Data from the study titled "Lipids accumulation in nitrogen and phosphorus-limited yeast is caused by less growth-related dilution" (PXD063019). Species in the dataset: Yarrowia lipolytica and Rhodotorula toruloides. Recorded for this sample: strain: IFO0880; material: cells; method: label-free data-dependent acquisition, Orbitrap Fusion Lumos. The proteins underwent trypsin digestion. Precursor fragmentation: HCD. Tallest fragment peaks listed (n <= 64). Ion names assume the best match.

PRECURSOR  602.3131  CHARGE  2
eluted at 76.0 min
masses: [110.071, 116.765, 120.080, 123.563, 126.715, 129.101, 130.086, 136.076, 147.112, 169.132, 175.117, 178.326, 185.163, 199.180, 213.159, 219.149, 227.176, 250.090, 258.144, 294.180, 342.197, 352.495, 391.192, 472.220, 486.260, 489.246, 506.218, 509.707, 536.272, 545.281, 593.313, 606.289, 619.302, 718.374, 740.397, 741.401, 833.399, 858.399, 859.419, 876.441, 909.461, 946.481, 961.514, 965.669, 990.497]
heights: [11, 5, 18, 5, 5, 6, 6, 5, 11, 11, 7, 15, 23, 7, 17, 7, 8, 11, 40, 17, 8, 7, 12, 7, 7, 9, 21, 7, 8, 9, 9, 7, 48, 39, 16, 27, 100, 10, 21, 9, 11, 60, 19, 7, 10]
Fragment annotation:
y(1) 175.12
y(3) 391.19
y(4) 506.22
y(5) 619.30
y(6) 718.37
y(7) 833.40
y(8) 946.48
b(3) 258.14
precursor-H2O^2 593.31
int. VL-CO 185.16
int. LL-CO 199.18
int. VL 213.16
int. LL 227.18
Interpretation: SGLLDVLDSER (prob. 99%)
Mods: none
Elemental formula: C50H86N14O20
Calculated mass: 1202.6143 Da
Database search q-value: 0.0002
Measured neutral mass: 1202.612 Da
Residues the ladder does not order: S1-L3, S9-E10